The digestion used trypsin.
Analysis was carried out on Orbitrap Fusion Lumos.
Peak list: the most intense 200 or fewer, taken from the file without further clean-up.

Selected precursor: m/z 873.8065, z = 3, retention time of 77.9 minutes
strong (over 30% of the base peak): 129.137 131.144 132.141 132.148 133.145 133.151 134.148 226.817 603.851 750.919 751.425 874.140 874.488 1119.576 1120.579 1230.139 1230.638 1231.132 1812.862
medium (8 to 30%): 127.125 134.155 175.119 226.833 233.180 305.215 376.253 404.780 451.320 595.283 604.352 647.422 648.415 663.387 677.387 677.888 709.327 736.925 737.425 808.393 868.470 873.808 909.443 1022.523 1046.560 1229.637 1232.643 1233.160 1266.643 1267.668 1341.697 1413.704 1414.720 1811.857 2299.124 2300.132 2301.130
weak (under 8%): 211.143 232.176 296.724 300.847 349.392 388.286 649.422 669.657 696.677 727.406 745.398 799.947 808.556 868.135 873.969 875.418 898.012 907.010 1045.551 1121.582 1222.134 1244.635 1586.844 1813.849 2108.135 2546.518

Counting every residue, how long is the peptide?
17 residues in total.

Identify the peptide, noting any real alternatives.
(+304.21)-AK(+304.21)PGQ(+0.98)DFFPLTVNYQER (probable, 90%)

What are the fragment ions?
y1 175.119
y4 595.283
y5 709.327
y6 808.393
y7 909.443
y8 1022.523
y9 1119.576
y10 1266.643
y11 1413.704
y15 1811.857
b1 376.253
b2 808.556
b2++ 404.780
b6++ 603.851
b7++ 677.387
b8++ 750.919
precursor-NH3+++ 868.135
precursor+++ 873.808
intact tag 305.215
reporter ion 127.125
reporter ion 129.137
reporter ion 131.144
reporter ion 132.141
reporter ion 132.148
reporter ion 133.145
reporter ion 133.151
reporter ion 134.148
reporter ion 134.155
b6++ 13C 604.352
b7++ 13C 677.888
b8++ 13C 751.425
precursor-NH3+++ 13C 868.470
y9 13C 1120.579
y9 13C2 1121.582
y15 13C 1812.862

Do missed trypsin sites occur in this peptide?
There are none.

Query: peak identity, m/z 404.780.
Ion b2++ is the peak at m/z 404.780: the first 2 residues (AK), charge 2+.

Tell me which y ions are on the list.
y1, y4, y5, y6, y7, y8, y9, y10, y11 and y15.

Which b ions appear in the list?
b1, b2, b6, b7 and b8.